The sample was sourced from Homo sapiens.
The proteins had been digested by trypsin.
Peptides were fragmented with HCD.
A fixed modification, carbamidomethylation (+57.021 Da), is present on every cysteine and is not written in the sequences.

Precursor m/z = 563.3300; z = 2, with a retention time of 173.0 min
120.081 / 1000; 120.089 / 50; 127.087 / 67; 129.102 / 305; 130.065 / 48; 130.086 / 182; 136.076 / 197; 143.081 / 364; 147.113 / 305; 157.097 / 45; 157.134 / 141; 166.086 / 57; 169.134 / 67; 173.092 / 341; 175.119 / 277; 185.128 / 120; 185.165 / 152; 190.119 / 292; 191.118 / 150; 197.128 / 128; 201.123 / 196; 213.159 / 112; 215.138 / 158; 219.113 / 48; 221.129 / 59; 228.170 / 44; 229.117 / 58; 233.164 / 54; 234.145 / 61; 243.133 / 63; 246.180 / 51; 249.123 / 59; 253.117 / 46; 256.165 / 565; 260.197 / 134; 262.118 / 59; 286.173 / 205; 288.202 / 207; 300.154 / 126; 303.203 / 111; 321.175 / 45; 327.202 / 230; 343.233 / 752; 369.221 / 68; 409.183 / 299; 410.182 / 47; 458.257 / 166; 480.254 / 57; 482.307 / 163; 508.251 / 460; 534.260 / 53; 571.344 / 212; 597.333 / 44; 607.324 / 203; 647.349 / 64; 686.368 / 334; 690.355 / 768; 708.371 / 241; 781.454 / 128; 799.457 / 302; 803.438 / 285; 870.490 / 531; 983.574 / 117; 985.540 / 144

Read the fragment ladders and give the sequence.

Given a precursor m/z of 563.3300 and a charge of 2+, the neutral mass equals 1124.645 Da.

y series read C-terminus first; origin at water plus a proton (19.018):
y1 147.113: +128.095 = K
y2 246.180: +99.067 = V
y3 343.233: +97.053 = P
y4 458.257: +115.024 = D
y5 571.344: +113.087 = L/I
y6 686.368: +115.024 = D
y7 799.457: +113.089 = L/I
y8 870.490: +71.033 = A
y9 983.574: +113.084 = L/I
Subtract the last y ion from the whole peptide (MH+): 142.08 = possibly A + A

We read the b series from the N-terminus, starting from a proton (1.007):
b(n) 143.081: +142.074 = possibly A + A
b(n) 256.165: +113.084 = L/I
b(n) 327.202: +71.037 = A

Reading, N- to C-terminus: [142.074 Da]LALDLDPVK (unresolved stretches are given as masses). Leu and Ile weigh the same, so both are written L.

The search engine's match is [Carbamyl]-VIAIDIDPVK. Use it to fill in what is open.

Gap 142.074 -> [Carbamyl]-V (142.074)
Calculated mass 1124.644 Da; observed 1124.645 Da.

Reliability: very likely, 90%
Peak labels: 129.102 = y(1)-H2O, 130.086 = y(1)-NH3, 143.081 = b(1), 147.113 = y(1), 228.170 = a(2), 246.180 = y(2), 256.165 = b(2), 286.173 = y(5)^2+, 300.154 = int AID, 327.202 = b(3), 343.233 = y(3), 458.257 = y(4), 571.344 = y(5), 686.368 = y(6), 799.457 = y(7), 870.490 = y(8), 983.574 = y(9)